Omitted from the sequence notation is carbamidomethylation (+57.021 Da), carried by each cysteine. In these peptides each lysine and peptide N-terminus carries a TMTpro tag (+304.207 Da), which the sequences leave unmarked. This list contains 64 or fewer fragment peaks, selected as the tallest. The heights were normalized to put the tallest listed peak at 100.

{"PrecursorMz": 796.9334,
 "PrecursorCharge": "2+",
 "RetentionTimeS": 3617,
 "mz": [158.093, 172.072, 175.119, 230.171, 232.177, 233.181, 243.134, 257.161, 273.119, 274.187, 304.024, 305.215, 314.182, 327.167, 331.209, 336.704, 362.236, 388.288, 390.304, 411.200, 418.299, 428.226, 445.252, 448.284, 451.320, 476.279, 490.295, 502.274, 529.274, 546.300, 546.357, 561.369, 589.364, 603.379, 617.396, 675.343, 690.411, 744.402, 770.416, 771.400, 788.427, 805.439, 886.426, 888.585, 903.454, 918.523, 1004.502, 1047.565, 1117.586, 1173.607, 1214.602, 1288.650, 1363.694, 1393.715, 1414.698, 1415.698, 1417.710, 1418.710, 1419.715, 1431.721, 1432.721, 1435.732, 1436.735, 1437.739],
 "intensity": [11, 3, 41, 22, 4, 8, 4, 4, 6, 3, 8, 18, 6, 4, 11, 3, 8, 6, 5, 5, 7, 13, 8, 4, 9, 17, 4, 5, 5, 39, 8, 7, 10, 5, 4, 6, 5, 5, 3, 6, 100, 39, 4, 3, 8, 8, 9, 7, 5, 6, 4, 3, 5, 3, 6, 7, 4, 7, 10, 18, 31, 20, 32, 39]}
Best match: GNLTDLETNGVR, 99%
Modified residues: only the fixed ones | Formula: C60[13C]7H114N18[15N]2O24 | Theoretical neutral mass: 1591.8490 Da | Precursor error: +2.0 ppm | Bonds covered: 11 of 11 | From protein: 4-hydroxyphenylpyruvate dioxygenase (Hpd, P32755) | Taxon: Rattus norvegicus | Precursor neutral mass: 1591.852 Da | Stretches of unproven order: none
Peak identities: 158.093 = y1-NH3, 172.072 = internal NG, 175.119 = y1, 243.134 = internal LE, 257.161 = y2-NH3, 273.119 = internal TNG, 274.187 = y2, 305.215 = tag ion, 314.182 = y3-NH3, 331.209 = y3, 362.236 = b1, 428.226 = y4-NH3, 445.252 = y4, 448.284 = a2, 476.279 = b2, 529.274 = y5-NH3, 546.300 = y5, 561.369 = a3, 589.364 = b3, 675.343 = y6, 690.411 = b4, 770.416 = y7-H2O, 771.400 = y7-NH3, 788.427 = y7, 805.439 = b5, 886.426 = y8-NH3, 903.454 = y8, 918.523 = b6, 1004.502 = y9, 1047.565 = b7, 1117.586 = y10, 1214.602 = y11-NH3

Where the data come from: The sample comes from Rattus norvegicus. Sample details: strain: Wistar (RjHan:WI), male; material: liver; fraction: 1. The digestion used trypsin. Fragment spectra were generated by HCD and measured on Q Exactive HF.